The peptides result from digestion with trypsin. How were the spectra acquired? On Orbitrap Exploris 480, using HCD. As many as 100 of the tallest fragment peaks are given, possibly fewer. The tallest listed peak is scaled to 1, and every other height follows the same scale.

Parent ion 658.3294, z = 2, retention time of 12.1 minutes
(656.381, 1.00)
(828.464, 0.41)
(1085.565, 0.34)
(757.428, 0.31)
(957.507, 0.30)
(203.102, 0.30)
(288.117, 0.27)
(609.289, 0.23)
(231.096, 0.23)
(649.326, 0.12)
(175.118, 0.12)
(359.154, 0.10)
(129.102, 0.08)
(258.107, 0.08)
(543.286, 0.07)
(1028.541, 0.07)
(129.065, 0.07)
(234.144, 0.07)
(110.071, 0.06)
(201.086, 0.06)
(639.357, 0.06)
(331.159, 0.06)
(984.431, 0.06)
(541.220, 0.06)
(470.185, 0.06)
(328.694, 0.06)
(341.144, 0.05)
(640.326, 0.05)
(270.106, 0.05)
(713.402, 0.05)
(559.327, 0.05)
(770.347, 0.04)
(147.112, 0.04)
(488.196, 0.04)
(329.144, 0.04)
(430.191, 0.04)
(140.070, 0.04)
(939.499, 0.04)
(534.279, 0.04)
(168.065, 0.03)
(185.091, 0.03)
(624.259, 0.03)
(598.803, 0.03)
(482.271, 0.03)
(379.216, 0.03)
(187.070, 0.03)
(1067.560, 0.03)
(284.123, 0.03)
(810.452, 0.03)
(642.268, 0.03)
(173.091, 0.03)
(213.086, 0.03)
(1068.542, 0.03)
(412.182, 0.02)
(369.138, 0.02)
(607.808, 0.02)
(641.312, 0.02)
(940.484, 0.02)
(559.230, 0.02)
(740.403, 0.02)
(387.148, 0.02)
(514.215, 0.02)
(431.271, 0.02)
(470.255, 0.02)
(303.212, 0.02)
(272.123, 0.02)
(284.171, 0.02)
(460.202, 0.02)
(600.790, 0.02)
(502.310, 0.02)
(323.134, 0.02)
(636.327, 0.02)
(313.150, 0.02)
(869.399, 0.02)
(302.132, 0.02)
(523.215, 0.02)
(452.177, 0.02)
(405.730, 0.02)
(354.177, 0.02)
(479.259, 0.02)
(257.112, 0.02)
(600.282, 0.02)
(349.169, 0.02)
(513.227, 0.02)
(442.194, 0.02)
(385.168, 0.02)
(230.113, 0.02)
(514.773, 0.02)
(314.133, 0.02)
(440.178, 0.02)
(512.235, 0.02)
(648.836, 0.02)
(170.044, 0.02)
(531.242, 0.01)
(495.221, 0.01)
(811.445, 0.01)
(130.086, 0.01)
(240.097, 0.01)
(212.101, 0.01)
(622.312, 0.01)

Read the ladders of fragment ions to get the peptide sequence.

Precursor m/z 658.3294, charge 2+, neutral mass 1314.644 Da.

Here is the y series, read from the C-terminus and starting from water plus a proton (19.018):
y1 175.118: +156.100 = R
y2 303.212: +128.094 = K
y3 431.271: +128.059 = Q
y4 502.310: +71.039 = A
y5 559.327: +57.017 = G
y6 656.381: +97.054 = P
y7 757.428: +101.047 = T
y8 828.464: +71.036 = A
y9 957.507: +129.043 = E
y10 1028.541: +71.034 = A
y11 1085.565: +57.024 = G
From the last y ion up to MH+: 230.09 = a mass that would fit E + T

Stepping through the b ions from the N-terminus, beginning from a proton (1.007):
b2 231.096: +230.089 = a mass that would fit E + T
b3 288.117: +57.021 = G
b4 359.154: +71.037 = A
b5 488.196: +129.042 = E
b6 559.230: +71.034 = A

So far the sequence reads {230.089}GAEATPGAQKR, with masses in place of the unread parts.

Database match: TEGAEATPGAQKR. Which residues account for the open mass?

230.089 = TE (calculated 230.090)
The whole peptide comes to 1314.653 Da, against 1314.644 measured.

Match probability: 99%
Explained peaks:
mz,ion
129.065,int(GA)
173.091,int(AT)
175.118,y1
187.070,int(EG)
201.086,int(AE)
203.102,a2
213.086,b2-18
231.096,b2
240.097,int(EGA-18)
258.107,int(EGA)
270.106,b3-18
272.123,int(AEA)
284.123,int(EAT-18)
288.117,b3
302.132,int(EAT)
303.212,y2
328.694,y6^2
329.144,int(GAEA)
331.159,a4
341.144,b4-18
354.177,int(PGAQ)
359.154,b4
379.216,y7^2
387.148,int(EGAE)
405.730,y8-18^2
431.271,y3
460.202,a5
470.185,b5-18
470.255,y9-18^2
479.259,y9^2
482.271,int(PGAQK)
488.196,b5
502.310,y4
514.773,y10^2
531.242,a6
534.279,y11-18^2
541.220,b6-18
543.286,y11^2
559.230,b6
559.327,y5
598.803,y12-18^2
607.808,y12^2
639.357,y6-17
642.268,b7-18
649.326,parent-18^2
656.381,y6
740.403,y7-17
757.428,y7
810.452,y8-18
811.445,y8-17
828.464,y8
939.499,y9-18
940.484,y9-17
957.507,y9
1028.541,y10
1067.560,y11-18
1068.542,y11-17
1085.565,y11